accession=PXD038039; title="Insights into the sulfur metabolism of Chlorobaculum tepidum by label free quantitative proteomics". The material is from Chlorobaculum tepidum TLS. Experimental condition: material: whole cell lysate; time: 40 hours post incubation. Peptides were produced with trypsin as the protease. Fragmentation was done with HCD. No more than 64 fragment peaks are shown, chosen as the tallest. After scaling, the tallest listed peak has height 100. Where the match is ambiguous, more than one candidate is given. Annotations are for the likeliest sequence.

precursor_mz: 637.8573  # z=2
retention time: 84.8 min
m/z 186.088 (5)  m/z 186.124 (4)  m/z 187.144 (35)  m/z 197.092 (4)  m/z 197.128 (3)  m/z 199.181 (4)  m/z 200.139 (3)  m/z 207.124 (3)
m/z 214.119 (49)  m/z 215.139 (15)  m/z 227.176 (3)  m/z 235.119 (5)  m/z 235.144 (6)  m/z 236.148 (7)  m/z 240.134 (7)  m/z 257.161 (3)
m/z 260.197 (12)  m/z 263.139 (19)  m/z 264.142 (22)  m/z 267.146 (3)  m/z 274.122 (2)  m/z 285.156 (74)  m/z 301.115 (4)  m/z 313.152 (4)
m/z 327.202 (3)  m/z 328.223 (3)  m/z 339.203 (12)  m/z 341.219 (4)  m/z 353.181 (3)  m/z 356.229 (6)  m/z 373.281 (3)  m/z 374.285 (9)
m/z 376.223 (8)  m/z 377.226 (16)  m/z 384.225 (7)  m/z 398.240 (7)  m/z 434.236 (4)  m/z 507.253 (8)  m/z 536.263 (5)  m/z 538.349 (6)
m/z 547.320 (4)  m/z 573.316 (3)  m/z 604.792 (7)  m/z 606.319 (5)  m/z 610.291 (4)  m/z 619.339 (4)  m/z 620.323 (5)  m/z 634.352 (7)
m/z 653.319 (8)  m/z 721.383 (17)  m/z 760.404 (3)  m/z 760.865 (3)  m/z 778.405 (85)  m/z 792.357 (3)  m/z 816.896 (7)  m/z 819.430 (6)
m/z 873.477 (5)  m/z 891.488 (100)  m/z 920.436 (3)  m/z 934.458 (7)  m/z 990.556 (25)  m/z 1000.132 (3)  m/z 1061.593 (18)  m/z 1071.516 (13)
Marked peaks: internal NA at 186.088; a2+ at 186.124; internal IT-CO at 187.144; b2-NH3+ at 197.092; internal IT-H2O at 197.128; b2+ at 214.119; internal IT at 215.139; a3+ at 257.161; b3-H2O+ at 267.146; b3+ at 285.156; internal AVLG at 341.219; a4+ at 356.229; b4+ at 384.225; internal NAVL at 398.240; y4+ at 434.236; y5+ at 547.320; y6+ at 634.352; y7+ at 721.383; y8+ at 778.405; y9-H2O+ at 873.477; y9+ at 891.488; y10+ at 990.556; y11+ at 1061.593
Possible sequences:
1) VNAVLGSSITASR, probability 99%
Molecular formula: C53H95N17O19 | Calculated mass: 1273.6990 Da | Mass error: +0.8 ppm | Explained intensity: 65% | Cleavages seen: 8 of 12 | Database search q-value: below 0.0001 | Source protein: Phenylalanine--tRNA ligase beta subunit (pheT, Q8KEF9) | Species: Chlorobaculum tepidum | Neutral mass: 1273.700 Da | Order not fixed by the main ion series: V1-N2, T10-R13